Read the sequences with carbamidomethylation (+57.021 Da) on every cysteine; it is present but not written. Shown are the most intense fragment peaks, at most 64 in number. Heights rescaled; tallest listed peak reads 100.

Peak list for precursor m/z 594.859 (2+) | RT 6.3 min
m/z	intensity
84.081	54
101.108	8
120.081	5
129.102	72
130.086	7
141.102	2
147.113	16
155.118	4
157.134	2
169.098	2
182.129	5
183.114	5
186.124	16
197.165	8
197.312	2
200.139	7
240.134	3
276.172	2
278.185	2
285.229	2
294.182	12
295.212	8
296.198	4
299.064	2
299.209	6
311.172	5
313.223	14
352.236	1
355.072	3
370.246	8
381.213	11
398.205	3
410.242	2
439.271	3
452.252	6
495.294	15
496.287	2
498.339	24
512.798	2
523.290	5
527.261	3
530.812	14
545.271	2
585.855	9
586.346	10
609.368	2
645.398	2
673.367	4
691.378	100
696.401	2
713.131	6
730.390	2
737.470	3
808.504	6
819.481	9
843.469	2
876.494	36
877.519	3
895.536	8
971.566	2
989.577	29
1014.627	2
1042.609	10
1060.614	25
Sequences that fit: {"KALGKPAAASFK": "almost certain, 99%"}
Elemental formula: C55H93N15O14; Intensity explained: 93%; Cleavages seen: 10 of 11; Source protein: MGS-like domain-containing protein (SMACR_05730, A0A8S8ZBR0); Protein's organism: Sordaria macrospora; Order not shown by the fragments: P6-A7
Interpreted peaks:
147.11  y1 +K
294.18  y2 +F
381.21  y3 +S
452.25  y4 +A
523.29  y5 +A
691.38  y7 +PA
819.48  y8 +K
410.24  y8^2
876.49  y9 +G
989.58  y10 +L
495.29  y10^2
1060.61  y11 +A
530.81  y11^2
200.14  b2 +KA
313.22  b3 +L
370.25  b4 +G
498.34  b5 +K
737.47  b8 +PAA
808.50  b9 +A
895.54  b10 +S
1042.61  b11 +F
129.10  y1-H2O
130.09  y1-NH3
276.17  y2-H2O
673.37  y7-H2O
971.57  y10-H2O
182.13  b2-H2O
183.11  b2-NH3
295.21  b3-H2O
296.20  b3-NH3
352.24  b4-H2O
877.52  b10-H2O
439.27  b10-H2O^2
512.80  b11-H2O^2
101.11  a1
285.23  a3
585.86  prec-H2O^2
586.35  prec-NH3^2
141.10  internal PA-CO
169.10  internal PA
186.12  internal GK
240.13  internal PAA
299.21  internal LGK
311.17  internal PAAA
398.21  internal PAAAS
545.27  internal PAAASF
84.08  imm(K-NH3)
120.08  imm(F)

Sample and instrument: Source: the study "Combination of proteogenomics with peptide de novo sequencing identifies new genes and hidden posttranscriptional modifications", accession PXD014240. The sample derives from Sordaria macrospora. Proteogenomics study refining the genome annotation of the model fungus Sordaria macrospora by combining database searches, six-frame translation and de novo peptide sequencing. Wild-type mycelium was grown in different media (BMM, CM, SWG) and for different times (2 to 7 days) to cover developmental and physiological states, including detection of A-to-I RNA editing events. Experimental condition: strain: R19027 (wild type); genotype: wild type; genome: PRJNA391581; material: mycelium; time: 7 days; medium: BMM liquid medium; method: trypsin digestion, pH 8. Cleaved with trypsin.